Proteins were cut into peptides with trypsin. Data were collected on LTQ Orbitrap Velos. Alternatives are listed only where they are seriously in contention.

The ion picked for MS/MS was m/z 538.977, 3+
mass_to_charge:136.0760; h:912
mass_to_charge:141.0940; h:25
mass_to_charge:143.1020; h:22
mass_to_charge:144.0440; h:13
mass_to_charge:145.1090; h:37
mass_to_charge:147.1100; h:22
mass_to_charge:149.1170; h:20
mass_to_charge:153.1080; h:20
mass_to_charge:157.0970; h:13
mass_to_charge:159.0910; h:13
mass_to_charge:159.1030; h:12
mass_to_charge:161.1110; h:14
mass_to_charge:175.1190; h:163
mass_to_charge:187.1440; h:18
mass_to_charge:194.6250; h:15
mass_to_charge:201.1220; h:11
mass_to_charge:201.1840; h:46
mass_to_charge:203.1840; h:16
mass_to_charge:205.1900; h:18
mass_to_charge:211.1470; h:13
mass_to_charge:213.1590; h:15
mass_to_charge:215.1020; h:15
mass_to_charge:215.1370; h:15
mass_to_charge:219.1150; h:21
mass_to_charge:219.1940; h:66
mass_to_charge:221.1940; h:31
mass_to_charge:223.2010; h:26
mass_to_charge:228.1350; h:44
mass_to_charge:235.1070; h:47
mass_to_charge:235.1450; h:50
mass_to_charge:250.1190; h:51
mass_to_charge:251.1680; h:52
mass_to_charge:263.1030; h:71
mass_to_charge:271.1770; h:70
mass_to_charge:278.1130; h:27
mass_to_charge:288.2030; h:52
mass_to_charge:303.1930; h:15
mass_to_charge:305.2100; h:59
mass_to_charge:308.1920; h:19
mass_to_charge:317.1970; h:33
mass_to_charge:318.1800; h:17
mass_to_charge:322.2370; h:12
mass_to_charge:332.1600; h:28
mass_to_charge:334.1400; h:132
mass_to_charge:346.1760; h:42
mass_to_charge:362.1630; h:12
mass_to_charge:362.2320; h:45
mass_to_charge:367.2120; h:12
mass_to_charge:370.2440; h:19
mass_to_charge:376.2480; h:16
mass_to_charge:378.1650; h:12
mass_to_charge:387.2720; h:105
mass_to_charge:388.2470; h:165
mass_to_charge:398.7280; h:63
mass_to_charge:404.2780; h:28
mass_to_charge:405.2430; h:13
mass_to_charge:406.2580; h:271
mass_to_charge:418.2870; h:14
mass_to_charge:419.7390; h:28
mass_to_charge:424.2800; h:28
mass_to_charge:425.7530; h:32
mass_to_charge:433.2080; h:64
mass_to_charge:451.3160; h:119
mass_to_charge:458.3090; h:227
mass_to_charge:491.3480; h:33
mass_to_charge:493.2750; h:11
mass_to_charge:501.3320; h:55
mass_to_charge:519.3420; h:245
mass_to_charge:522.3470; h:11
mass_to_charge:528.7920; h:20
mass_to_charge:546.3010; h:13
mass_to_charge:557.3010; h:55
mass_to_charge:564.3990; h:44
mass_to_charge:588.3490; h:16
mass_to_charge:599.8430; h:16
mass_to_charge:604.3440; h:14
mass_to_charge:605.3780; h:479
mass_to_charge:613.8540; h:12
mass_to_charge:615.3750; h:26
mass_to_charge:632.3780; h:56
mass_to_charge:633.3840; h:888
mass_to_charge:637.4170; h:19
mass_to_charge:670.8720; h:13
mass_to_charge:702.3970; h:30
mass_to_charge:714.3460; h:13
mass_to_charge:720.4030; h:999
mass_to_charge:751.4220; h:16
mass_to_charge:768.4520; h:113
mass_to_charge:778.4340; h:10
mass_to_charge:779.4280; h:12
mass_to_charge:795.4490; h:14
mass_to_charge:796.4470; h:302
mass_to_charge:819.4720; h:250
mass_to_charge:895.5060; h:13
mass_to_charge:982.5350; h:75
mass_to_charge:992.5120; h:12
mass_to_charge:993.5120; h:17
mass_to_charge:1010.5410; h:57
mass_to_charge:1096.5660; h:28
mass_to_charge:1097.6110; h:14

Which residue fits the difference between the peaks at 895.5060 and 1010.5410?
Gap: 115.0350 | Match: aspartate (D) | Residue mass: 115.0269

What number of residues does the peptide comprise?
11 residues long.

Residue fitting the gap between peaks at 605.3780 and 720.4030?
For a gap of 115.0250, the match is aspartate (D), with residue mass 115.0269.

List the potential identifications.
1) [iTRAQ8plex]-TLNYVDFAVLR 0.99

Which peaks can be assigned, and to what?
y1: 175.1190
y2: 288.2030
y3: 387.2720
y4: 458.3090
y5: 605.3780
y5++: 303.1930
y6: 720.4030
y7: 819.4720
y8: 982.5350
y9: 1096.5660
b1: 406.2580
b2: 519.3420
b3: 633.3840
b4: 796.4470
b5: 895.5060
b6: 1010.5410
y2-NH3: 271.1770
y3-NH3: 370.2440
y5-NH3: 588.3490
y6-H2O: 702.3970
b2-H2O: 501.3320
b3-H2O: 615.3750
b4-H2O: 778.4340
b4-NH3: 779.4280
b6-NH3: 993.5120
a2: 491.3480
a4: 768.4520
internal VL: 213.1590
internal VD: 215.1020
internal LN: 228.1350
internal DF-CO: 235.1070
internal NY-CO: 250.1190
internal DF: 263.1030
internal NY: 278.1130
internal FAV: 318.1800
internal DFA: 334.1400
internal YVD: 378.1650
internal VDFA: 433.2080
Y immonium: 136.0760
cleaved tag: 305.2100

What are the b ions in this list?
b1, b2, b3, b4, b5 and b6.

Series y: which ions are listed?
y1, y2, y3, y4, y5, y6, y7, y8 and y9.

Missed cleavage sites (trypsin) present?
Missed sites: 0.

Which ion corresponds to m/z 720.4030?
m/z 720.4030 is y6: the last 6 residues (DFAVLR), charge 1+.